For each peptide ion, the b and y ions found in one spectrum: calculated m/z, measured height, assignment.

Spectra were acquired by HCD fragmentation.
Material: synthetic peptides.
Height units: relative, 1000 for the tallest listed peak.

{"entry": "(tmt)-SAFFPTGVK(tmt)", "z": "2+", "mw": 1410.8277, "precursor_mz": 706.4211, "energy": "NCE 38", "mz": [317.202, 365.737, 376.276, 388.239, 475.344, 532.366, 535.308, 633.413, 682.376, 730.466, 779.429, 877.534, 880.477, 937.498, 1024.603, 1036.567, 1095.640], "intensity": [420, 40, 550, 660, 100, 330, 980, 140, 590, 1000, 20, 190, 40, 60, 90, 40, 50], "ann": ["b1", "y5^2", "y1", "b2", "y2", "y3", "b3", "y4", "b4", "y5", "b5", "y6", "b6", "b7", "y7", "b8", "y8"]}

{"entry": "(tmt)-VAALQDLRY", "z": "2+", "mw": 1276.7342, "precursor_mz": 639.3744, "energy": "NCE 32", "mz": [182.081, 329.239, 338.182, 400.276, 451.266, 471.313, 548.837, 566.293, 584.397, 694.352, 712.456, 807.436, 827.482, 878.473, 940.567, 949.510], "intensity": [10, 120, 20, 70, 880, 120, 100, 10, 120, 20, 70, 30, 1000, 50, 50, 200], "ann": ["y1", "b1", "y2", "b2", "y3", "b3", "b8^2", "y4", "b4", "y5", "b5", "y6", "b6", "y7", "b7", "y8"]}

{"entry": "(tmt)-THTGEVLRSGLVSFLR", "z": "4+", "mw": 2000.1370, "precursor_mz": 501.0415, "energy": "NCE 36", "mz": [175.119, 234.642, 285.166, 288.203, 313.677, 331.218, 378.198, 423.237, 427.732, 468.277, 522.303, 574.351, 621.372, 623.885, 634.351, 688.406, 690.893, 716.917, 767.441, 791.477, 878.509], "intensity": [570, 290, 120, 140, 60, 270, 80, 50, 50, 410, 610, 250, 190, 450, 180, 330, 200, 1000, 330, 90, 170], "ann": ["y1", "b2^2", "b3^2", "y2", "b4^2", "b1", "b5^2", "b10^3", "b6^2", "b2", "y4", "y10^2", "y5", "y11^2", "b10^2", "y12^2", "b11^2", "y13^2", "y14^2", "y7", "y8"]}

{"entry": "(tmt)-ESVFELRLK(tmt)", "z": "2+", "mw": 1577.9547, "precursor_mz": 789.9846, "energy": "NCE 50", "mz": [359.213, 376.276, 446.245, 489.360, 545.313, 645.461, 692.382, 758.545, 821.424, 934.508, 1090.609, 1220.756], "intensity": [830, 430, 1000, 260, 560, 20, 330, 130, 340, 80, 20, 20], "ann": ["b1", "y1", "b2", "y2", "b3", "y3", "b4", "y4", "b5", "b6", "b7", "y8"]}

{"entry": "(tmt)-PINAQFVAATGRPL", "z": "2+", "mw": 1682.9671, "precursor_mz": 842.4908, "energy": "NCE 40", "mz": [229.155, 327.223, 385.256, 440.307, 442.277, 543.325, 554.350, 625.387, 685.399, 728.417, 753.446, 784.468, 900.514, 931.536, 999.582, 1059.595, 1070.620, 1130.632, 1141.657, 1242.704, 1244.675, 1299.726, 1357.759, 1455.827], "intensity": [1000, 130, 80, 550, 170, 90, 790, 370, 170, 110, 860, 140, 580, 160, 250, 140, 200, 230, 80, 30, 240, 50, 80, 110], "ann": ["y2", "b1", "y3", "b2", "y4", "y5", "b3", "b4", "y7", "b12^2", "b5", "y8", "b6", "y9", "b7", "y10", "b8", "y11", "b9", "b10", "y12", "b11", "y13", "b12"]}

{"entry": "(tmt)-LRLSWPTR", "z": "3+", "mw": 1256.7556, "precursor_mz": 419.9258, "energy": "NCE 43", "mz": [175.119, 187.113, 250.181, 276.167, 306.723, 343.254, 350.239, 373.219, 443.279, 458.262, 491.805, 499.355, 542.329, 559.299, 646.331, 699.471, 759.415, 885.551], "intensity": [1000, 80, 300, 180, 40, 340, 220, 770, 130, 20, 10, 20, 20, 100, 130, 40, 80, 10], "ann": ["y1", "y3^2", "b2^2", "y2", "b3^2", "b1", "b4^2", "y3", "b5^2", "y7^2", "b6^2", "b2", "b7^2", "y4", "y5", "b4", "y6", "b5"]}

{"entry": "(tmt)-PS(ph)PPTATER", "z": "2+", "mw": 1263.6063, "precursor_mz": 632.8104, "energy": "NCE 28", "mz": [175.119, 304.162, 405.209, 476.246, 494.221, 771.400, 860.412, 1090.502], "intensity": [110, 10, 10, 10, 400, 1000, 10, 30], "ann": ["y1", "y2", "y3", "y4", "b2", "y7", "b6", "b8"]}

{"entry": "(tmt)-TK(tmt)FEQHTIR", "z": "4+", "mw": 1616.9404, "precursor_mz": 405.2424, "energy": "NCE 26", "mz": [175.119, 263.658, 288.203, 327.688, 344.742, 389.251, 410.573, 418.276, 444.255, 482.797, 526.310, 546.826, 654.368], "intensity": [180, 130, 120, 40, 110, 540, 110, 190, 80, 1000, 230, 720, 40], "ann": ["y1", "y4^2", "y2", "y5^2", "b2^2", "y3", "b6^3", "b3^2", "b7^3", "b4^2", "y4", "b5^2", "y5"]}